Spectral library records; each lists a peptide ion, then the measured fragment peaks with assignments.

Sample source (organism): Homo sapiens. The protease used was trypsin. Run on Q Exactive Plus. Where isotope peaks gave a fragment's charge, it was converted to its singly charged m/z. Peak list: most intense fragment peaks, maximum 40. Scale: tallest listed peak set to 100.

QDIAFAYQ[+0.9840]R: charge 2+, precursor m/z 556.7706
84.045 20 immonium Q-17
84.081 18
85.011 12
86.097 100 immonium L/I
92.017 27
101.071 16 a1
120.080 24 immonium F
129.102 20
136.075 16 immonium Y
147.112 19
160.042 18
175.118 94 y1
178.052 57
192.014 14
197.128 13
198.087 15
198.131 14
210.024 47
215.138 16
218.149 21
226.081 32 b2-18
226.117 17
232.139 16
244.092 25 b2
245.168 19
270.143 33
312.154 17
312.190 17
340.148 18 b3-17
340.185 24
372.222 13
467.224 15 y3
513.312 21
538.259 31 y4
539.331 18
540.313 49
685.327 50 y5
756.363 59 y6
869.445 28 y7
1094.522 12
Estimated confidence: high, 98%

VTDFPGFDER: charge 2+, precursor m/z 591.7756
84.081 11
85.011 11
86.097 39
87.045 15
89.060 62
92.017 14
103.039 61
120.081 24 immonium F
128.107 14
129.102 13
133.061 15
133.086 41
134.993 16
136.076 20
160.043 12
165.066 22
173.128 26 a2
175.119 20 y1
178.053 39
183.113 12 b2-18
184.040 10
201.123 19 b2
206.092 11
209.056 21
210.025 67
211.009 12
235.107 9
264.987 11
298.140 27 b3-18
304.161 58 y2
316.150 19 b3
322.154 25
355.069 16
623.278 14 y5
652.438 9
670.448 14
720.330 100 y6
867.396 29 y7
921.578 15
982.422 19 y8
Estimated confidence: high, 99%

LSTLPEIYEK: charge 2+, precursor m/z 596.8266
84.045 9 immonium E-18
84.081 7 immonium K-17
85.011 10
86.097 84 immonium L/I
92.017 12
120.081 11
123.988 6
129.102 9 y1-18
130.086 6 y1-17
136.076 7 immonium Y
142.032 7
147.113 11 y1
155.118 8
160.042 8
169.133 7
173.128 17 a2
178.053 24
183.112 8 b2-18
184.040 9
185.024 14
187.143 13
192.014 6
197.128 6
201.123 10 b2
210.025 100
211.009 7
212.021 9
227.102 33 internal PE
266.149 18
276.154 8 y2
284.160 43 b3-18
340.186 38 internal LPE
439.218 26 y3
503.248 6 internal PEIY
552.301 17 y4
632.290 8 internal PEIYE
681.346 6 y5
778.396 97 y6
891.478 6 y7
1079.552 6 y9
Estimated confidence: high, 99%

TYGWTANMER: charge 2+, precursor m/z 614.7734
85.011 7
86.097 19
92.017 10
101.071 4
102.055 3 immonium E
103.021 2
110.071 5
115.021 2
120.081 4
123.988 3
129.102 7
130.065 4
134.993 3
136.075 8 immonium Y
147.112 6
159.091 5 immonium W
160.042 7
175.119 6 y1
176.019 3
178.053 23
179.036 5
192.014 3
192.998 3
201.123 5
210.025 100
211.008 16
212.020 4
212.040 2
237.122 24 a2
243.133 5
260.196 3
262.056 4
265.117 4 b2
322.140 2 b3
356.216 4
553.370 3
620.278 3 y5
721.329 12 y6
907.410 2 y7
964.426 19 y8
Estimated confidence: high, 99%